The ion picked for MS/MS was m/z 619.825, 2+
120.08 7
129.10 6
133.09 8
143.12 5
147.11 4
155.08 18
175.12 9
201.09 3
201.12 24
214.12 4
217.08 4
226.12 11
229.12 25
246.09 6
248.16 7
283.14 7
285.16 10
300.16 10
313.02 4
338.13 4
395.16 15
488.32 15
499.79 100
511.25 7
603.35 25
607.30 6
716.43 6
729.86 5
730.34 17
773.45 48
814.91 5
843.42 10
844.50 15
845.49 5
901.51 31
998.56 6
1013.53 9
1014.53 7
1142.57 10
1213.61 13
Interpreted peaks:
- y1, 175.12
- y4, 488.32
- y5, 603.35
- y6, 716.43
- y7, 773.45
- y9, 901.51
- y10, 998.56
- y10^2, 499.79
- b3, 338.13
- b4, 395.16
- internal-PG, 155.08
- internal-SL, 201.12
- internal-PGA, 226.12
- internal-LD, 229.12
- internal-PGAG, 283.14
- internal-PGAGLD, 511.25
Top candidate: [-17.0265]-QEPGAGLDSLIR
Est. probability: 99%
Formula: C53H87N15O19; Calculated monoisotopic mass: 1237.6303 Da; Bond coverage: 8 of 11; Species: Homo sapiens; Precursor neutral mass: 1237.635 Da; Order not shown by the fragments: Q1-E2, S9-I11

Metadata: Sample source (organism): Homo sapiens. Fragmentation | HCD.